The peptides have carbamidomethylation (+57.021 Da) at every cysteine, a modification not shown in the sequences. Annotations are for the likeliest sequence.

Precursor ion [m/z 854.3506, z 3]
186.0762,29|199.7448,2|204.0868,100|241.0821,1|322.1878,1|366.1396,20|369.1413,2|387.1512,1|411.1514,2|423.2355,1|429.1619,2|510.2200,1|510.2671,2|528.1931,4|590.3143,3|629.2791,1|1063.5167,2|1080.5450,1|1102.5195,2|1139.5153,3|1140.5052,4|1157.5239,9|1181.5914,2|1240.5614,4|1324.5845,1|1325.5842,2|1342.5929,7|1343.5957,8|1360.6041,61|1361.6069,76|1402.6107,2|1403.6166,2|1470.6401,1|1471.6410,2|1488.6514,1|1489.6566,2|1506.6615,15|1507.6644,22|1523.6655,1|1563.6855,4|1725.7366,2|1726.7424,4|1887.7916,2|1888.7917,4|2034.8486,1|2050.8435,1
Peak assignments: {"322.1878": "y2 +FR", "423.2355": "y3 +T", "510.2671": "y4 +S", "387.1512": "b3 +EEQ", "241.0821": "b2-H2O", "369.1413": "b3-H2O", "186.0762": "oxonium HexNAc-H2O", "204.0868": "oxonium HexNAc", "366.1396": "oxonium HexHexNAc", "528.1931": "oxonium Hex2HexNAc", "1157.5239": "Y0", "1360.6041": "Y1", "1506.6615": "Y1+Fuc", "1563.6855": "Y2", "1725.7366": "Y3", "1887.7916": "Y4", "1361.6069": "Y1 M+1", "1507.6644": "Y1+Fuc M+1"}
Top candidate: EEQFN[Glycan:HexNAc3Hex4Fuc1]STFR (high, 90%)
Mods: an N-glycan of composition HexNAc3Hex4Fuc1 on N5 | Calculated monoisotopic mass: 2560.0222 Da | Error: +3.0 ppm | Share of listed intensity explained: 84% | Observed mass: 2560.030 Da | Order not fixed by the main ion series: E1-Q3, F4-N5, F8-R9

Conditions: Sample: Homo sapiens. Sample details: strain: U2OS expressing HA-RelA; material: HA-RelA immunoprecipitate from cell lysate; genotype: stable HA-RelA expression; extract: TiO2 phosphopeptide enrichment; medium: DMEM with 10% fetal bovine serum. The protease here was trypsin. Fragmentation: CID; instrument: Q Exactive HF.